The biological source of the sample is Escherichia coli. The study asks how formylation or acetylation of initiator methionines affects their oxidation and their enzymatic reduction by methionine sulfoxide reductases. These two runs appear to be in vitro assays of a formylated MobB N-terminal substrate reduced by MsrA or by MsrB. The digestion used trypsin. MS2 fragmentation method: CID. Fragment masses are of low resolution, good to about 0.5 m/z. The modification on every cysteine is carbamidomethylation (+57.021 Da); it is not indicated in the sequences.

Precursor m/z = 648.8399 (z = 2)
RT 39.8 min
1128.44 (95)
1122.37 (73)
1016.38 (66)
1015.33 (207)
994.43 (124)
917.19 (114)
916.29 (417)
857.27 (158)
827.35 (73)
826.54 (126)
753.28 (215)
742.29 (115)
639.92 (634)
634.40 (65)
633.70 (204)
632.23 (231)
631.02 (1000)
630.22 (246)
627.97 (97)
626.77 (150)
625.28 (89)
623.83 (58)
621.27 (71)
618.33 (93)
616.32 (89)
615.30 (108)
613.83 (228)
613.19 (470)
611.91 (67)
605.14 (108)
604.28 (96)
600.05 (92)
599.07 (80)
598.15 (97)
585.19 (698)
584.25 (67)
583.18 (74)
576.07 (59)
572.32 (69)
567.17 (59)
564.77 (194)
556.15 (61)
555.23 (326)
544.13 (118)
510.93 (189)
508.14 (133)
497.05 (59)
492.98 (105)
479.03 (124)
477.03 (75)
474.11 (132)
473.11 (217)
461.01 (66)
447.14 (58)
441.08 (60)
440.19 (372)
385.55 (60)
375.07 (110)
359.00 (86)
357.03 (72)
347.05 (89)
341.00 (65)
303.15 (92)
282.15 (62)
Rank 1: APLVM[Dioxidation]VVDHQR (prob. 90%)
PTMs: dioxidation on M5; Formula: C55H93N17O17S; Cleavages seen: 9 of 10; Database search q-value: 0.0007; Source protein: NADH-quinone oxidoreductase subunit G (nuoG, Q8XCX2); Residues: 587-597; Measured neutral mass: 1295.665 Da; Residues whose order the peaks leave open: none
Ions assigned:
639.92: precursor-H2O(2+)
613.19: y10(2+)
916.29: y7
440.19: y3
555.23: y4
753.28: y6
1015.33: y8
564.77: y9(2+)
857.27: b8
508.14: y8(2+)
994.43: b9
544.13: b5
742.29: b7
917.19: y7 isotope
1128.44: y9
303.15: y2
625.28: b6-H2O
1122.37: b10
1016.38: y8 isotope
282.15: b3
556.15: y4 isotope
441.08: y3 isotope